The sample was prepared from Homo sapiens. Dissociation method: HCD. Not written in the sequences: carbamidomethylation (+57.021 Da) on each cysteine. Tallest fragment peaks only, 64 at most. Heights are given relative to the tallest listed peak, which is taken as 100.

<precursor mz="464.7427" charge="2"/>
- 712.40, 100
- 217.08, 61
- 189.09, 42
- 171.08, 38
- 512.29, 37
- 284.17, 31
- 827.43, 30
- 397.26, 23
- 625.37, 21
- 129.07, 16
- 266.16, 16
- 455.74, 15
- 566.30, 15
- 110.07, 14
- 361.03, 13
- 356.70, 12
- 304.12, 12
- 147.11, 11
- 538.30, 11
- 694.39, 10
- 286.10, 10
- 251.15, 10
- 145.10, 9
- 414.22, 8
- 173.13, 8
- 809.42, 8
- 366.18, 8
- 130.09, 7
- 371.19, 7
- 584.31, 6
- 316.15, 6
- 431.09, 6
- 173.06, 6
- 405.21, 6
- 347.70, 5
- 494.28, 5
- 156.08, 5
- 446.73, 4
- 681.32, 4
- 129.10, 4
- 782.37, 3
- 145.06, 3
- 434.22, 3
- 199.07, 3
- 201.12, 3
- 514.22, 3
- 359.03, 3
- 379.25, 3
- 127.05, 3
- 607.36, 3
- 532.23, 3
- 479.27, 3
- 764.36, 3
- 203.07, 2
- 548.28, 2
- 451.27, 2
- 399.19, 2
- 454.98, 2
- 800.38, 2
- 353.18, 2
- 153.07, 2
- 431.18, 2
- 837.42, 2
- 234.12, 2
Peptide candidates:
1. TDSLDLHK, probability 99%
Elemental formula: C39H65N11O15; Theoretical neutral mass: 927.4662 Da; Precursor mass error: +5.0 ppm; Bonds covered: 7 of 7; Protein match: Zinc finger protein 230 (ZNF230, Q9UIE0); Observed mass: 927.471 Da; Order taken from the database: none
Peak identities:
- 712.40, 100 = y6
- 217.08, 61 = b2
- 189.09, 42 = a2
- 171.08, 38 = unknown
- 512.29, 37 = y4
- 284.17, 31 = y2
- 827.43, 30 = y7
- 397.26, 23 = y3
- 625.37, 21 = y5
- 129.07, 16 = unknown
- 266.16, 16 = y2-H2O
- 455.74, 15 = parent-H2O^2
- 566.30, 15 = unknown
- 110.07, 14 = immonium H
- 361.03, 13 = unknown
- 356.70, 12 = y6^2
- 304.12, 12 = b3
- 147.11, 11 = y1
- 538.30, 11 = unknown
- 694.39, 10 = y6-H2O
- 286.10, 10 = b3-H2O
- 251.15, 10 = LH internal
- 145.10, 9 = unknown
- 414.22, 8 = y7^2
- 173.13, 8 = SL-CO internal
- 809.42, 8 = y7-H2O
- 366.18, 8 = DLH internal
- 130.09, 7 = y1-NH3
- 371.19, 7 = unknown
- 584.31, 6 = unknown
- 316.15, 6 = DSL internal
- 431.09, 6 = unknown
- 173.06, 6 = unknown
- 405.21, 6 = y7-H2O^2
- 347.70, 5 = y6-H2O^2
- 494.28, 5 = y4-H2O
- 156.08, 5 = unknown
- 446.73, 4 = unknown
- 681.32, 4 = unknown
- 129.10, 4 = y1-H2O
- 782.37, 3 = b7
- 145.06, 3 = unknown
- 434.22, 3 = unknown
- 199.07, 3 = b2-H2O
- 201.12, 3 = SL internal
- 514.22, 3 = b5-H2O
- 359.03, 3 = unknown
- 379.25, 3 = y3-H2O
- 127.05, 3 = unknown
- 607.36, 3 = y5-H2O
- 532.23, 3 = b5
- 479.27, 3 = LDLH internal
- 764.36, 3 = b7-H2O
- 203.07, 2 = DS internal
- 548.28, 2 = unknown
- 451.27, 2 = unknown
- 399.19, 2 = b4-H2O
- 454.98, 2 = unknown
- 800.38, 2 = unknown
- 353.18, 2 = unknown
- 153.07, 2 = unknown
- 431.18, 2 = DSLD internal
- 837.42, 2 = unknown
- 234.12, 2 = unknown